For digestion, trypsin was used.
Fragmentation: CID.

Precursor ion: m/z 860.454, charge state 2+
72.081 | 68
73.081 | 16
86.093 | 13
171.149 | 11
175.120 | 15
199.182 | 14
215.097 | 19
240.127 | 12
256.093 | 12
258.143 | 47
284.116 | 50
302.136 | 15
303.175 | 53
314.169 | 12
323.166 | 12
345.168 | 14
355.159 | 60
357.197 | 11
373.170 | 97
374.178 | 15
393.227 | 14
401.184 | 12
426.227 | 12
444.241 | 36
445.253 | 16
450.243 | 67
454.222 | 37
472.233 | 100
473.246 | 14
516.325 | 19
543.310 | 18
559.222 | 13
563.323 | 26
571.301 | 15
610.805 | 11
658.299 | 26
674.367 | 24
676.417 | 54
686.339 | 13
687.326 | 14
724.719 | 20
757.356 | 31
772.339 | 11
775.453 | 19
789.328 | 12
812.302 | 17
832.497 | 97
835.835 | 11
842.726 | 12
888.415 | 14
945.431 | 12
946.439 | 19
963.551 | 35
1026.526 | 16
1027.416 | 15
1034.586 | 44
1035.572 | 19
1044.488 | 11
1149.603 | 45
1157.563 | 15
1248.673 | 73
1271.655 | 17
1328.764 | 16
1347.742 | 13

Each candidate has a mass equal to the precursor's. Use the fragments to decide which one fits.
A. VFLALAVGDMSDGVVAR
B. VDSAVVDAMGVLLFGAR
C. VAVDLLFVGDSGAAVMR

B, VDSAVVDAMGVLLFGAR. In terms of matched b and y ions, the counts are 1 for A, 20 for B and 1 for C.

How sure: 99%
Matched peaks:
y_1+ +R: 175.120
y_3+ +GA: 303.175
y_4+ +F: 450.243
y_5+ +L: 563.323
y_6+ +L: 676.417
y_8+ +GV: 832.497
y_9+ +M: 963.551
y_10+ +A: 1034.586
y_11+ +D: 1149.603
y_12+ +V: 1248.673
y_13+ +V: 1347.742
y_13++: 674.367
b_3+ +VDS: 302.136
b_4+ +A: 373.170
b_5+ +V: 472.233
b_6+ +V: 571.301
b_7+ +D: 686.339
b_9+ +AM: 888.415
b_10+ +G: 945.431
b_11+ +V: 1044.488
b_4-H2O+: 355.159
b_5-H2O+: 454.222
a_5+: 444.241
a_6+: 543.310
internal-SAV: 258.143
internal-VVD: 314.169
imm V: 72.081
imm L/I: 86.093